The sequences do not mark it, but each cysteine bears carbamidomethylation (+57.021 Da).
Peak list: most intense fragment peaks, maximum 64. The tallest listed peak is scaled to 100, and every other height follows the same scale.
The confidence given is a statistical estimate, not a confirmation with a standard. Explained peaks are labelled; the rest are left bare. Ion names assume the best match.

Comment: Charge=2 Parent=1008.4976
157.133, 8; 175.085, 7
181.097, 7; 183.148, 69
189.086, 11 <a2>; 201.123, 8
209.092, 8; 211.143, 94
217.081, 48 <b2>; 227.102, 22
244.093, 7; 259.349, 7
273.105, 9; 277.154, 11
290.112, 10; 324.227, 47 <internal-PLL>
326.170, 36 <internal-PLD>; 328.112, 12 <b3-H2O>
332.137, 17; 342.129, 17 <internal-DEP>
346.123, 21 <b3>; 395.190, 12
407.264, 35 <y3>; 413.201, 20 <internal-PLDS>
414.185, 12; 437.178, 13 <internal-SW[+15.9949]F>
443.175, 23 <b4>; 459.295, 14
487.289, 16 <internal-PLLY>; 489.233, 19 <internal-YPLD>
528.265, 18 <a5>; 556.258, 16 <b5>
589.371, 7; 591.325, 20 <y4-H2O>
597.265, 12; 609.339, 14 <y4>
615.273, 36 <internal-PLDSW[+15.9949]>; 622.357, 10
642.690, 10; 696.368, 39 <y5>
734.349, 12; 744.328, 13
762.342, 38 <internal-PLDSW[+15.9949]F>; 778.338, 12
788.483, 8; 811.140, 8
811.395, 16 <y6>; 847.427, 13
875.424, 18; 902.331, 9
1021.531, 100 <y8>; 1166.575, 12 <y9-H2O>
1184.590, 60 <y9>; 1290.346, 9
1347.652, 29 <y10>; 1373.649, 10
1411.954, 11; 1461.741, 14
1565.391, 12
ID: TDEPLLYYPLDSW[+15.9949]FIK (0.90)
Share of listed intensity explained: 58%
Neutral mass: 2014.981 Da
Residues the ladder does not order: T1-D2, P9-L10, F14-K16

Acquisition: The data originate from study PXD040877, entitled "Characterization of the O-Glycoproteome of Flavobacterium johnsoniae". Sample origin: Flavobacterium johnsoniae UW101. Experimental condition: strain: UW101; material: soluble fraction; extract: SDS-PAGE gel bands, trypsin digest. Proteins were digested with trypsin. Spectra were acquired on Orbitrap Fusion Lumos.